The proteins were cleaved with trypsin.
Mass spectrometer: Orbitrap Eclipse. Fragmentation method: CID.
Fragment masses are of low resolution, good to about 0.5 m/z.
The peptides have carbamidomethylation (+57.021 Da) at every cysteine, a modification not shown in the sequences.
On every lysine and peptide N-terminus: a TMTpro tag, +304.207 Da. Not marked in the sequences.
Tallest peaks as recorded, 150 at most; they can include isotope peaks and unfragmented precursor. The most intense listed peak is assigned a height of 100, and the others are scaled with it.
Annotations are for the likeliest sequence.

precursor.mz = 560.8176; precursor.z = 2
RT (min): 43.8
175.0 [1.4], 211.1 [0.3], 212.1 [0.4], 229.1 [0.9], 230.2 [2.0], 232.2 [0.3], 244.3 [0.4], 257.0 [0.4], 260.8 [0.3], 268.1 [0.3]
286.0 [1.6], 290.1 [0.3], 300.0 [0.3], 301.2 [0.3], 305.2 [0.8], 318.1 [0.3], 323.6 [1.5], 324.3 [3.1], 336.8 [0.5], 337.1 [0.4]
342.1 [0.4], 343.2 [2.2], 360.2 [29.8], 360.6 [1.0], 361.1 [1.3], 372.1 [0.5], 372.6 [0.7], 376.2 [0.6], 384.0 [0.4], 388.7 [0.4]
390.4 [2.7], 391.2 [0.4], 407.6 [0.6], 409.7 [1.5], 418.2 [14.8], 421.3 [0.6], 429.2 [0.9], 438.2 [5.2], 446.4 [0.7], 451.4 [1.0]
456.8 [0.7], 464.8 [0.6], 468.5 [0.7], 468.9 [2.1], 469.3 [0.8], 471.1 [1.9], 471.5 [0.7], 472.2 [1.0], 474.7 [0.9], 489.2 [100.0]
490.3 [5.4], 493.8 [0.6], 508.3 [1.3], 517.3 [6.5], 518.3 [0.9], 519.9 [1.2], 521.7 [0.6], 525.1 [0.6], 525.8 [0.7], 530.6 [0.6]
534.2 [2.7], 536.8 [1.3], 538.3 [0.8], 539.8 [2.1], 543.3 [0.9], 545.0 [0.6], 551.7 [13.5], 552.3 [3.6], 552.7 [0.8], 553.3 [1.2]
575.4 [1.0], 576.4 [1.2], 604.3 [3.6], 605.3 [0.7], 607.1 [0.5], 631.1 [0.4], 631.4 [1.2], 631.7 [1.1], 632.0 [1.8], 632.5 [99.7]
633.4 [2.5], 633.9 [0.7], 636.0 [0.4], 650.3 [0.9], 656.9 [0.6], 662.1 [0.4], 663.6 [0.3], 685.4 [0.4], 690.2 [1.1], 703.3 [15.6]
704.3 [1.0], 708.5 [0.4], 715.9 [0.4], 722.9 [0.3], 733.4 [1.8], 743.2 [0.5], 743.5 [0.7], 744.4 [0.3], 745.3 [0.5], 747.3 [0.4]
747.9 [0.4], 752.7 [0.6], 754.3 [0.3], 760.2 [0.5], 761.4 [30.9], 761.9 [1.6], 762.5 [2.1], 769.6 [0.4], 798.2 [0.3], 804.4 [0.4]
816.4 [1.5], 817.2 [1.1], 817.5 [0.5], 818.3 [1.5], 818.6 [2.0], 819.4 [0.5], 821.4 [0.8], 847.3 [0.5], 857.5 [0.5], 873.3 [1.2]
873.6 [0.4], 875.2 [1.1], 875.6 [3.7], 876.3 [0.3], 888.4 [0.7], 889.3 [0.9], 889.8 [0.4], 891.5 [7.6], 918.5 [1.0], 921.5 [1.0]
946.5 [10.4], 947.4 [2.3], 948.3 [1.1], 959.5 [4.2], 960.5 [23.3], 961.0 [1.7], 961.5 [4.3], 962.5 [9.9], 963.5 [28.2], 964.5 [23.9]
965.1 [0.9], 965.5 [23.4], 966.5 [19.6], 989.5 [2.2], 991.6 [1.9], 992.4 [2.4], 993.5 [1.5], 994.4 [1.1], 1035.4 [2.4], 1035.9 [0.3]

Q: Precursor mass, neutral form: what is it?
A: 1119.621 Da, obtained as 2 × (m/z − 1.00728).

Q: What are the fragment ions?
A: 360.2 y4+; 390.4 a1+; 418.2 b1+; 489.2 y5+; 490.3 y5+ isotope; 517.3 b2+; 518.3 b2+ isotope; 551.7 precursor-H2O++; 604.3 y6+; 605.3 y6+ isotope; 632.5 b3+; 633.4 b3+ isotope; 703.3 y7+; 704.3 y7+ isotope; 761.4 b4+; 875.6 b6+; 946.5 b7+; 947.4 b7+ isotope

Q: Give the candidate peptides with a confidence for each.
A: IVDEGGAR, 0.99